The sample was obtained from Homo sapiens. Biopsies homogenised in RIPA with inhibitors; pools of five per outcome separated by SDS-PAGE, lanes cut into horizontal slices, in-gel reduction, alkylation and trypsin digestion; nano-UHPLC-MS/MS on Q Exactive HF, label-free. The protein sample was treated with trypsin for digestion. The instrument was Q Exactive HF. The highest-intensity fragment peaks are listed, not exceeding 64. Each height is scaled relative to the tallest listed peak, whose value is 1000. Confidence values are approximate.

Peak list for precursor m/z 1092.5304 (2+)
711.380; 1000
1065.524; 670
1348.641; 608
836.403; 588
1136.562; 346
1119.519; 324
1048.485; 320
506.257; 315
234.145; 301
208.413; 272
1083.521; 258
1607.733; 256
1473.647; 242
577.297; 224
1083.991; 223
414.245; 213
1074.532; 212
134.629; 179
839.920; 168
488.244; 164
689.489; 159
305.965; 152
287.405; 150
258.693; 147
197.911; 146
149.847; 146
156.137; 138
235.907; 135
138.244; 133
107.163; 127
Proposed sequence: SRVAPAEPQEAPDSTAAGGSASK [strong, 90%]
Chemical formula: C89H146N28O36
Explained intensity: 66%
Cleavages seen: 8 of 22
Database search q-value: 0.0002
From protein: Triokinase/FMN cyclase (TKFC, Q3LXA3)
Position in protein: 350-372
Organism: Homo sapiens
Neutral mass: 2183.046 Da
Fragment matches:
711.380; 1000 <b7>
1065.524; 670 <b10>
1348.641; 608 <b13>
836.403; 588 <y10>
1136.562; 346 <b11>
1119.519; 324 <y13>
1048.485; 320 <y12>
506.257; 315 <y6>
234.145; 301 <y2>
208.413; 272 <?>
1083.521; 258 <precursor-H2O++>
1607.733; 256 <?>
1473.647; 242 <?>
577.297; 224 <y7>
1083.991; 223 <?>
414.245; 213 <b4>
1074.532; 212 <?>
134.629; 179 <?>
839.920; 168 <b17++>
488.244; 164 <y6-H2O>
689.489; 159 <?>
305.965; 152 <?>
287.405; 150 <?>
258.693; 147 <?>
197.911; 146 <?>
149.847; 146 <?>
156.137; 138 <?>
235.907; 135 <?>
138.244; 133 <?>
107.163; 127 <?>